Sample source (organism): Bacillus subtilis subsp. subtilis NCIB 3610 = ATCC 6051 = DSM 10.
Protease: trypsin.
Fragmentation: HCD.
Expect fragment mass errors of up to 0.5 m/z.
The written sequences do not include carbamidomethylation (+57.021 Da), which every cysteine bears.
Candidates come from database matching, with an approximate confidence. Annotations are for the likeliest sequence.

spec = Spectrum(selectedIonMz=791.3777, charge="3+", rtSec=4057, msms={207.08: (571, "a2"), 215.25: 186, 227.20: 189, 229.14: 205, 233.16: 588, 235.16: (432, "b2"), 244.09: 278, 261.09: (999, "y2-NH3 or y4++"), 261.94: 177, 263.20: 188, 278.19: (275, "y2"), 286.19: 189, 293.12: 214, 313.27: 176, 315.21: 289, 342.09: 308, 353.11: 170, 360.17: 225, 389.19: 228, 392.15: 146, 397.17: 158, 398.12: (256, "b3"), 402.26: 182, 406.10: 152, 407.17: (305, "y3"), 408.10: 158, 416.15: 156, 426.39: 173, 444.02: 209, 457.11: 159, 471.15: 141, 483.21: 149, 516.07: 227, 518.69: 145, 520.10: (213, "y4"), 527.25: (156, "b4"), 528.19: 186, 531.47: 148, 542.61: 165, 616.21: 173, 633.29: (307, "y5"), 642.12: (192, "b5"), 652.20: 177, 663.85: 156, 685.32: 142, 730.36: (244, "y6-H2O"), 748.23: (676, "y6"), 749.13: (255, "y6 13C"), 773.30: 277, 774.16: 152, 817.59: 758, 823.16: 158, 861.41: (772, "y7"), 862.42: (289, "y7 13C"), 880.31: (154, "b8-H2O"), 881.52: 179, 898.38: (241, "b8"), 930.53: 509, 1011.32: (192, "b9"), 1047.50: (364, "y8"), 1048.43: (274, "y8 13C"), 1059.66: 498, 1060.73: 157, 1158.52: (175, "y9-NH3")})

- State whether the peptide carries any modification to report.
  Negative.

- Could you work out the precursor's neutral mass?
  2371.111 Da, found by subtracting 1.00728 from the m/z and multiplying the difference by 3.

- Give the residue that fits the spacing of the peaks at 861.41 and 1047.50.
  The difference is 186.09, which corresponds to tryptophan (W), residue mass 186.08.

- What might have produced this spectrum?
  SFYEDQAGIADQWIDLIEMK [0.99]